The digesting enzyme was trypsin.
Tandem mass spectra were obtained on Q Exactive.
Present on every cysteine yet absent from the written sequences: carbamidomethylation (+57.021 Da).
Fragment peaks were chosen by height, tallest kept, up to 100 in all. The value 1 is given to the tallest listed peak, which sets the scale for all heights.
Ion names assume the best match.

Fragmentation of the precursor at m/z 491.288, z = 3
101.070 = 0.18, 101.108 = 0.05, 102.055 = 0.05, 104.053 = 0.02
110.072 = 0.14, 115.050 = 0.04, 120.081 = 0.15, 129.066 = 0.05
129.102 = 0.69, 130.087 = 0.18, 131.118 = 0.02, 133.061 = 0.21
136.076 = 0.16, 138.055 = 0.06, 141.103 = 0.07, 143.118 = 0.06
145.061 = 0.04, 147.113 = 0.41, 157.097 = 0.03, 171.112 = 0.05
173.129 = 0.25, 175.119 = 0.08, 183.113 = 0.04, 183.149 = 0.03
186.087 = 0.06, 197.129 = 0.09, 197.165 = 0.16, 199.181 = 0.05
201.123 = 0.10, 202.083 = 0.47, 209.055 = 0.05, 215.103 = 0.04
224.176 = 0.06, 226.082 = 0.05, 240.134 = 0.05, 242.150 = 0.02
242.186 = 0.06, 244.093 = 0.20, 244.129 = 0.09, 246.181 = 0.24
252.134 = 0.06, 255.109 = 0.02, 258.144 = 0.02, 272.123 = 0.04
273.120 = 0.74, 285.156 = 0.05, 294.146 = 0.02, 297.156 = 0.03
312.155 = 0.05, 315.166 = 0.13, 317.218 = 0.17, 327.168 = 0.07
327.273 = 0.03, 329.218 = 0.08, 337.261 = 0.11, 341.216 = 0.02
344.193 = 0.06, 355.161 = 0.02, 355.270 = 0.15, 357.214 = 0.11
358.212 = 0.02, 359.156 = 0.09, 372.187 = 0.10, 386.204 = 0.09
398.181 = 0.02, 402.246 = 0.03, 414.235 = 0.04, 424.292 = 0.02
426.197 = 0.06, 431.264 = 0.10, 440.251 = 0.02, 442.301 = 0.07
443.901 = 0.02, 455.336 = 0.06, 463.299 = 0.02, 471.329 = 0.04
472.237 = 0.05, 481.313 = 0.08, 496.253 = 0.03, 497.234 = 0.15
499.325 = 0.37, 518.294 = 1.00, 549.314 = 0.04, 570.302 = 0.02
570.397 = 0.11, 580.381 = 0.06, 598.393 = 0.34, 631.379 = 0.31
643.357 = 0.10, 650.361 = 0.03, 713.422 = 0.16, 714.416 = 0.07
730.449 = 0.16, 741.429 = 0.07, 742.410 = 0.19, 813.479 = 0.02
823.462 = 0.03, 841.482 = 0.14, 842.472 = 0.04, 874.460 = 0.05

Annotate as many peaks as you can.
mz,ion
147.113,y1
246.181,y2
317.218,y3
431.264,y4
518.294,y5
631.379,y6
874.460,y8
242.186,b2
355.270,b3
442.301,b4
499.325,b5
598.393,b6
713.422,b7
357.214,b7++
841.482,b8
129.102,y1-H2O
130.087,y1-NH3
414.235,y4-NH3
741.429,y7-H2O
742.410,y7-NH3
224.176,b2-H2O
337.261,b3-H2O
424.292,b4-H2O
481.313,b5-H2O
580.381,b6-H2O
823.462,b8-H2O
101.108,a1
327.273,a3
471.329,a5
570.397,a6
813.479,a8
143.118,internal AV-CO
145.061,internal SG
157.097,internal GV
171.112,internal AV
173.129,internal LS-CO
183.113,internal LS-H2O
186.087,internal NA
201.123,internal LS
202.083,internal SN
215.103,internal VD
240.134,internal LSG-H2O
242.150,internal QI
244.093,internal DQ
244.129,internal SGV
255.109,internal SNA-H2O
258.144,internal LSG
272.123,internal GVD
273.120,internal SNA
285.156,internal NAV
297.156,internal ISN-H2O
315.166,internal ISN
359.156,internal SGVD
372.187,internal SNAV
386.204,internal ISNA
101.070,immonium Q

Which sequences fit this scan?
{"KLLSGVDQISNAVK": "99%"}

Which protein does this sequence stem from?
Chaperonin GroEL (groL, A0A0B7GQ81, Treponema phagedenis), residues 14 to 27.

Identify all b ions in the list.
b2, b3, b4, b5, b6, b7 and b8.

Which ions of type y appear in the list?
y1, y2, y3, y4, y5, y6 and y8.